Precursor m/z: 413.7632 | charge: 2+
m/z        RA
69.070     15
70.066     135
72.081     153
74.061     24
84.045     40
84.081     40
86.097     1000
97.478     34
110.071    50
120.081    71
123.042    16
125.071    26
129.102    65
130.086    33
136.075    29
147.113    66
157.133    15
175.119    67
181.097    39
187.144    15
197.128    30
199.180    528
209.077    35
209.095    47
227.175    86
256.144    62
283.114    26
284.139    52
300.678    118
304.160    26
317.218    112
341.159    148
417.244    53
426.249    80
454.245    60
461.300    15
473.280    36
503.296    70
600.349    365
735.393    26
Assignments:
147.113 → y1+
317.218 → y3+
503.296 → y4+
600.349 → y5+
300.678 → y5++
227.175 → b2+
129.102 → y1-H2O+
130.086 → y1-NH3+
199.180 → a2+
256.144 → int(PW-CO)
284.139 → int(PW)
341.159 → int(PWG)
454.245 → int(IPWG)
70.066 → immonium P
84.081 → immonium K-NH3
86.097 → immonium L/I
Assignment: LIPWGIK
ID confidence: very likely
Chemical formula: C42H67N9O8; Calculated monoisotopic mass: 825.5113 Da; Backbone bonds with an ion: 4 of 6; Protein: Rhomboid-type serine protease 2 (RBD2, Q12270); Taxon: Saccharomyces cerevisiae; Stretches of unproven order: G5-I6

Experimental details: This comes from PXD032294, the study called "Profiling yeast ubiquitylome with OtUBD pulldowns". The sample under study is from Saccharomyces cerevisiae. Sample details: material: whole cell lysate, affinity pulldown eluate; medium: YPD; time: mid-exponential phase. The digestion used trypsin. The measurements were made on Q Exactive.